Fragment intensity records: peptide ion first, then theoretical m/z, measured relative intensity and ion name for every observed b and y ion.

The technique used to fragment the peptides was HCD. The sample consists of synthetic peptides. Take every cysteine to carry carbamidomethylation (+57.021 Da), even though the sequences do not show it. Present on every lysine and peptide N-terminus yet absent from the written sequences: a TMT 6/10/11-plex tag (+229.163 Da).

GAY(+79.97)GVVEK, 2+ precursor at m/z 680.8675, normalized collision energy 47
287.192(73%) [b_1]
358.229(73%) [b_2]
376.276(100%) [y_1]
505.318(49%) [y_2]
601.258(27%) [b_3]
604.387(37%) [y_3]
658.280(49%) [b_4]
703.455(8%) [y_4]
757.348(45%) [b_5]
760.477(12%) [y_5]
856.417(13%) [b_6]
985.459(6%) [b_7]

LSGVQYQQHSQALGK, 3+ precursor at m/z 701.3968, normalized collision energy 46
343.254(32%) [b_1]
376.276(29%) [y_1]
430.286(23%) [b_2]
433.297(51%) [y_2]
487.308(83%) [b_3]
546.381(29%) [y_3]
586.376(89%) [b_4]
617.418(24%) [y_4]
679.357(1%) [b_10²⁺]
714.435(100%) [b_5]
745.477(6%) [y_5]
832.509(17%) [y_6]
877.498(22%) [b_6]
969.568(3%) [y_7]
1005.557(15%) [b_7]
1133.615(6%) [b_8]

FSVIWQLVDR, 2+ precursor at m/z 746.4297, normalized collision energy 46
175.119(100%) [y_1]
290.146(10%) [y_2]
377.239(31%) [b_1]
389.214(8%) [y_3]
464.271(69%) [b_2]
502.298(9%) [y_4]
563.339(81%) [b_3]
630.357(4%) [y_5]
676.423(70%) [b_4]
816.436(8%) [y_6]
862.502(13%) [b_5]
929.520(5%) [y_7]
990.561(6%) [b_6]
1028.589(2%) [y_8]
1115.621(6%) [y_9]

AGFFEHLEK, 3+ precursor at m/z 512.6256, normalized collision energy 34
120.081(10%) [immonium F]
301.207(2%) [b_1]
309.705(1%) [y_3²⁺]
358.229(2%) [b_2]
376.276(24%) [y_1]
378.234(34%) [y_4²⁺]
442.756(2%) [y_5²⁺]
459.737(83%) [b_6²⁺]
505.318(100%) [y_2]
516.290(13%) [y_6²⁺]
580.801(7%) [b_8²⁺]
589.824(2%) [y_7²⁺]
618.402(63%) [y_3]
652.366(21%) [b_4]
755.461(8%) [y_4]
781.408(70%) [b_5]
884.504(1%) [y_5]
918.467(4%) [b_6]

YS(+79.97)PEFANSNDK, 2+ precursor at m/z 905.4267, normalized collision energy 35
376.276(100%) [y_1]
393.234(41%) [b_1]
491.303(11%) [y_2]
560.232(10%) [b_2]
605.346(10%) [y_3]
692.378(17%) [y_4]
786.327(5%) [b_4]
806.421(20%) [y_5]
877.458(17%) [y_6]
1024.526(15%) [y_7]
1153.569(4%) [y_8]
1250.621(43%) [y_9]

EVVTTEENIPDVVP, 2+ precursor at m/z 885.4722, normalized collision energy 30
116.071(7%) [y_1]
215.139(12%) [y_2]
458.281(5%) [b_2]
526.287(7%) [y_5]
557.350(17%) [b_3]
658.397(15%) [b_4]
759.445(14%) [b_5]
888.488(21%) [b_6]
1017.530(23%) [b_7]
1131.573(75%) [b_8]
1244.657(100%) [b_9]
1456.737(4%) [b_11]

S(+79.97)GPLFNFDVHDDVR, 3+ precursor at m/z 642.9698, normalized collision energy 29
175.119(11%) [y_1]
274.187(100%) [y_2]
321.154(25%) [y_5²⁺]
370.688(21%) [y_6²⁺]
389.214(6%) [y_3]
397.169(8%) [b_1]
428.201(6%) [y_7²⁺]
454.190(4%) [b_2]
501.736(9%) [y_8²⁺]
504.241(14%) [y_4]
551.243(4%) [b_3]
558.757(6%) [y_9²⁺]
632.291(4%) [y_10²⁺]
641.300(36%) [y_5]
664.327(40%) [b_4]
712.334(5%) [b_10²⁺]
740.369(14%) [y_6]
765.870(3%) [y_13²⁺]
769.848(4%) [b_11²⁺]
811.395(17%) [b_5]
827.361(38%) [b_12²⁺]
855.396(19%) [y_7]
925.438(15%) [b_6]
1002.464(8%) [y_8]
1072.507(2%) [b_7]
1116.507(5%) [y_9]
1187.534(9%) [b_8]
1263.575(2%) [y_10]
1286.602(3%) [b_9]

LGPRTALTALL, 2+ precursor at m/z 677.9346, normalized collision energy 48
132.102(33%) [y_1]
245.186(42%) [y_2]
343.254(100%) [b_1]
377.742(25%) [b_5²⁺]
400.276(98%) [b_2]
413.261(54%) [b_6²⁺]
417.271(1%) [y_4]
469.803(57%) [b_7²⁺]
497.328(24%) [b_3]
520.327(94%) [b_8²⁺]
555.845(25%) [b_9²⁺]
612.387(10%) [b_10²⁺]
653.430(10%) [b_4]
754.477(10%) [b_5]
825.514(15%) [b_6]
938.598(14%) [b_7]
955.594(8%) [y_9]
1012.615(24%) [y_10]
1039.646(35%) [b_8]
1110.683(11%) [b_9]

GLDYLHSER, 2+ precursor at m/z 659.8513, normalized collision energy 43
175.119(70%) [y_1]
287.192(19%) [b_1]
304.162(8%) [y_2]
391.194(11%) [y_3]
400.276(9%) [b_2]
515.303(100%) [b_3]
528.253(9%) [y_4]
641.337(5%) [y_5]
678.366(63%) [b_4]
791.450(39%) [b_5]
804.400(40%) [y_6]
1144.584(8%) [b_8]

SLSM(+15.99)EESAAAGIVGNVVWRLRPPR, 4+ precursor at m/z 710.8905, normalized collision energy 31
430.286(4%) [b_2]
517.318(8%) [b_3]
564.006(12%) [y_15³⁺]
587.685(17%) [y_16³⁺]
611.364(8%) [y_17³⁺]
640.374(17%) [y_18³⁺]
664.354(21%) [b_4]
675.399(21%) [y_11²⁺]
683.389(4%) [y_19³⁺]
724.933(42%) [y_12²⁺]
781.476(17%) [y_13²⁺]
793.396(25%) [b_5]
809.986(100%) [y_14²⁺]
845.505(83%) [y_15²⁺]
881.023(62%) [y_16²⁺]
916.542(25%) [y_17²⁺]
922.439(12%) [b_6]
960.058(33%) [y_18²⁺]
1009.471(8%) [b_7]
1024.579(4%) [y_19²⁺]
1080.508(8%) [b_8]
1151.545(4%) [b_9]
1279.604(4%) [b_11]

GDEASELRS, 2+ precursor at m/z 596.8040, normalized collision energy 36
106.050(6%) [y_1]
287.192(6%) [b_1]
375.235(82%) [y_3]
402.219(28%) [b_2]
531.261(22%) [b_3]
544.283(37%) [b_8²⁺]
602.298(21%) [b_4]
662.347(18%) [y_6]
689.330(29%) [b_5]
791.389(39%) [y_7]
818.373(100%) [b_6]
931.457(18%) [b_7]

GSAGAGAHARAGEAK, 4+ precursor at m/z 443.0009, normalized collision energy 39
287.192(13%) [b_1]
356.875(27%) [y_8³⁺]
374.224(45%) [b_2]
376.276(31%) [y_1]
419.722(6%) [b_8²⁺]
430.761(6%) [y_6²⁺]
445.261(37%) [b_3]
447.313(29%) [y_2]
455.241(4%) [b_9²⁺]
466.280(60%) [y_7²⁺]
502.282(100%) [b_4]
534.809(38%) [y_8²⁺]
570.328(12%) [y_9²⁺]
573.319(23%) [b_5]
598.839(20%) [y_10²⁺]
630.341(44%) [b_6]
633.377(8%) [y_4]
662.868(9%) [y_12²⁺]
698.386(4%) [y_13²⁺]
701.378(14%) [b_7]
704.414(17%) [y_5]

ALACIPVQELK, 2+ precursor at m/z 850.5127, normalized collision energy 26
301.207(20%) [b_1]
376.276(20%) [y_1]
414.291(24%) [b_2]
471.795(2%) [y_6²⁺]
485.328(22%) [b_3]
489.360(17%) [y_2]
618.402(8%) [y_3]
645.359(38%) [b_4]
746.461(9%) [y_4]
758.443(71%) [b_5]
845.529(3%) [y_5]
855.496(1%) [b_6]
942.582(100%) [y_6]
954.564(7%) [b_7]
1055.666(11%) [y_7]
1082.623(5%) [b_8]
1211.666(9%) [b_9]
1215.697(16%) [y_8]
1286.734(17%) [y_9]
1324.750(7%) [b_10]
1399.818(12%) [y_10]

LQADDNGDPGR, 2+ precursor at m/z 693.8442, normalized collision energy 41
175.119(25%) [y_1]
232.140(2%) [y_2]
329.193(100%) [y_3]
343.254(11%) [b_1]
471.313(11%) [b_2]
542.350(3%) [b_3]
615.284(4%) [y_6]
657.377(10%) [b_4]
730.311(2%) [y_7]
772.404(8%) [b_5]
886.447(2%) [b_6]
943.468(2%) [b_7]
1058.495(13%) [b_8]